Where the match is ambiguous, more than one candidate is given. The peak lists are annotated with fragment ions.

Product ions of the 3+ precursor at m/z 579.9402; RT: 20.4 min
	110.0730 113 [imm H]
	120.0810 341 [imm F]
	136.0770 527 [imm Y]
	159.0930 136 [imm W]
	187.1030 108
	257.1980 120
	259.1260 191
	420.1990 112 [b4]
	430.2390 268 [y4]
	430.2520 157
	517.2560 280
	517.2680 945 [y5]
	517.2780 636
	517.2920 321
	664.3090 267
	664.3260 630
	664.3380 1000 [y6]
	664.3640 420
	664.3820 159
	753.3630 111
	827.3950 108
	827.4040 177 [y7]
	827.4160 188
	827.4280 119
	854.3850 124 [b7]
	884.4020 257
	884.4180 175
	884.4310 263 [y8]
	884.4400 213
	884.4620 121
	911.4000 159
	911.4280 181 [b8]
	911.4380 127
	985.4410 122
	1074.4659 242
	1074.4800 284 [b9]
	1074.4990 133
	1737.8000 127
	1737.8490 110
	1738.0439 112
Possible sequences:
- GPHQFWTGYFSSRPA, 90%
Modifications: none; Chemical formula: C82H108N22O21; Error: -4.1 ppm; Explained intensity: 44%; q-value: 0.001

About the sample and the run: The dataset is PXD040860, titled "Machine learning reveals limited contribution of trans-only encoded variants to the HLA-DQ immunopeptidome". Sample species: Homo sapiens. Experimental condition: run type: fraction series; strain: IHW09072; material: HLA-homozygous B lymphoblastoid cells; medium: RPMI with 15% fetal bovine serum and sodium pyruvate; extract: HLA-DQ-bound peptides (SPVL3 antibody affinity eluate); fraction: RP-HPLC fraction 23. The spectra come from peptides that were not subjected to protease digestion. Run on TripleTOF 5600.